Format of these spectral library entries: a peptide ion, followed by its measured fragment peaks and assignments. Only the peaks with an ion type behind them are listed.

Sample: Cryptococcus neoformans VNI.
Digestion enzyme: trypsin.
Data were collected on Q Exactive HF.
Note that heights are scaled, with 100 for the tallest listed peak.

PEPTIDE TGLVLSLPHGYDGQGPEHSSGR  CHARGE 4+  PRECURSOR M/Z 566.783
70.066: 5 (imm P)
72.081: 14 (imm V)
74.061: 22 (a1+)
84.045: 2 (imm E-H2O)
86.097: 100 (imm L/I)
101.071: 1 (imm Q)
110.071: 2 (imm H)
131.081: 9 (a2+)
143.118: 3 (internal GL-CO)
159.076: 29 (b2+)
171.113: 4 (internal GL)
173.128: 4 (internal LS-CO)
185.165: 26 (internal LV-CO)
201.123: 5 (internal LS)
213.159: 15 (internal LV)
235.119: 5 (internal PH)
244.165: 3 (a3+)
254.150: 3 (b3-H2O+)
270.181: 4 (internal GLV)
272.134: 2 (y5++)
272.160: 57 (b3+)
282.181: 4 (internal VLS-H2O)
300.191: 5 (internal VLS)
343.233: 10 (a4+)
353.217: 2 (b4-H2O+)
371.228: 14 (b4+)
385.182: 3 (y7++)
406.203: 5 (y4+)
413.275: 2 (internal LVLS)
413.692: 5 (y8++)
456.317: 2 (a5+)
484.312: 2 (b5+)
495.214: 3 (y14+++)
506.233: 6 (y10++)
527.565: 14 (y15+++)
543.263: 3 (y5+)
563.747: 1 (y11++)
570.231: 1 (internal PHGYD)
594.270: 11 (y17+++)
631.965: 25 (y18+++)
664.988: 14 (y19+++)
673.788: 4 (y13++)
702.684: 1 (y20+++)
742.320: 2 (y14++)
790.844: 6 (y15++)
How sure: confident

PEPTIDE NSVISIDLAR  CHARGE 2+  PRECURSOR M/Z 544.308
60.045: 3 (imm S)
72.081: 69 (imm V)
86.097: 100 (imm L/I)
87.056: 8 (a1+)
88.040: 7 (imm D)
159.112: 3 (internal SV-CO)
173.128: 7 (internal IS-CO)
174.087: 13 (a2+)
175.118: 7 (y1+)
184.071: 5 (b2-H2O+)
185.164: 11 (internal VI-CO)
187.107: 4 (internal SV)
201.123: 7 (internal IS)
202.082: 31 (b2+)
213.159: 14 (internal VI)
273.155: 8 (a3+)
283.139: 20 (b3-H2O+)
284.124: 5 (b3-NH3+)
301.150: 45 (b3+)
359.239: 5 (y3+)
414.233: 5 (b4+)
474.266: 7 (y4+)
587.348: 7 (y5+)
674.381: 34 (y6+)
787.465: 24 (y7+)
How sure: confident

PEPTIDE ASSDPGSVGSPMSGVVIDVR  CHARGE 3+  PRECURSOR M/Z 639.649
60.045: 12 (imm S)
70.066: 46 (imm P)
72.081: 100 (imm V)
86.097: 58 (imm L/I)
104.053: 8 (imm M)
129.102: 26 (internal VG-CO)
131.082: 5 (a2+)
157.097: 3 (internal VG)
159.076: 19 (b2+)
175.119: 6 (y1+)
201.123: 5 (internal ID-CO)
228.097: 6 (b3-H2O+)
229.118: 9 (internal ID)
244.129: 6 (internal GSV)
274.187: 45 (y2+)
298.119: 8 (internal SPM-H2O)
301.186: 4 (y5++)
316.130: 7 (internal SPM)
343.125: 6 (b4-H2O+)
361.134: 14 (b4+)
389.214: 15 (y3+)
485.234: 4 (internal PGSVGS)
502.298: 30 (y4+)
536.794: 10 (y10++)
601.366: 43 (y5+)
602.240: 9 (b7+)
700.433: 4 (y6+)
701.312: 6 (b8+)
757.462: 8 (y7+)
844.487: 5 (y8+)
845.363: 3 (b10+)
How sure: confident